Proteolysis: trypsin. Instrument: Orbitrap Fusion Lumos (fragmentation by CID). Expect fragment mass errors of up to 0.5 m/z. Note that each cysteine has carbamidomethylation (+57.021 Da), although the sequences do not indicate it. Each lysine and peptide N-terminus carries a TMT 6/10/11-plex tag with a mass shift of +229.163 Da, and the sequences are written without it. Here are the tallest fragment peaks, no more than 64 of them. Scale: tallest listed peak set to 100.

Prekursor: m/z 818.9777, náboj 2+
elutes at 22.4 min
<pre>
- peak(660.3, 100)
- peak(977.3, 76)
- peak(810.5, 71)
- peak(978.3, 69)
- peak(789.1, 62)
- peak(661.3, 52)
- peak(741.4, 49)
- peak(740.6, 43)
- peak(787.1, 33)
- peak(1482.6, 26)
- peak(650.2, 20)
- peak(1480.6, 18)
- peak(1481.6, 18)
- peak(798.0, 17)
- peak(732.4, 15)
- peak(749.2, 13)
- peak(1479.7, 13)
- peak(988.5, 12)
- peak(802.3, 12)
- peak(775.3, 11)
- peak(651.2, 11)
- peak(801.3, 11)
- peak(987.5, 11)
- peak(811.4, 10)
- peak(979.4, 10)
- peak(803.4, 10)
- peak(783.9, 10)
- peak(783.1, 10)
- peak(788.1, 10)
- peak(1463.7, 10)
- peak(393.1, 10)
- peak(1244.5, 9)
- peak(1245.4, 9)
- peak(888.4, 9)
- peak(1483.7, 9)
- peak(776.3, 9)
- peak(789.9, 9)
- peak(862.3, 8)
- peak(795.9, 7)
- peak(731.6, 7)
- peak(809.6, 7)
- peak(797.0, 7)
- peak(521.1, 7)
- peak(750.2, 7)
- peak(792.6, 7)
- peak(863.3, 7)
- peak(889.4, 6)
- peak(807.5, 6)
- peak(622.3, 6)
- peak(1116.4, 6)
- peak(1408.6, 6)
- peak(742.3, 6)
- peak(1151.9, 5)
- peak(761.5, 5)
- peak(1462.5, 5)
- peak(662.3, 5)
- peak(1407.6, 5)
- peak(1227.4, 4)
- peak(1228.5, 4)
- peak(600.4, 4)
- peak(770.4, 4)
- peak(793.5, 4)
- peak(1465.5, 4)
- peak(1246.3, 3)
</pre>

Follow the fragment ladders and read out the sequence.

Precursor m/z 818.9777 at 2+ works out to 1635.941 Da neutral mass.

y ladder as read from the C-terminus, with water plus a proton (19.018) as the base:
y ion 660.3: +641.3 = a gap of unknown composition
y ion 775.3: +115.0 = D
y ion 888.4: +113.1 = L/I
y ion 987.5: +99.1 = V
y ion 1116.4: +128.9 = E
y ion 1244.5: +128.1 = Q
Delta mass, final y ion to intact peptide (MH+): 392.4 = Y with the terminal +229.16

b series, reading in from the N-terminus, initial value a proton (1.007):
b1 393.1: +392.1 = Y with the terminal +229.16
b2 521.1: +128.0 = Q
b3 650.2: +129.1 = E
b4 749.2: +99.0 = V
b5 862.3: +113.1 = L/I
b6 977.3: +115.0 = D
The whole peptide (MH+ - H2O) lies 641.6 above the last b ion, matching a gap of unknown composition

That gives YQEVLD[641.3 Da]; these steps do not settle the rest. Read L as L or I.

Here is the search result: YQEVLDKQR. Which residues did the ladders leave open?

- K(+229.16)QR: calculated 641.418, observed 641.3
The peptide's calculated mass is 1635.935 Da.

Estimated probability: 99%
Marked peaks: 393.1 -> b1; 521.1 -> b2; 622.3 -> a3; 650.2 -> b3; 651.2 -> b3 13C; 660.3 -> y3; 661.3 -> y3 13C; 749.2 -> b4; 750.2 -> b4 13C; 775.3 -> y4; 862.3 -> b5; 888.4 -> y5; 977.3 -> b6; 987.5 -> y6; 1116.4 -> y7; 1244.5 -> y8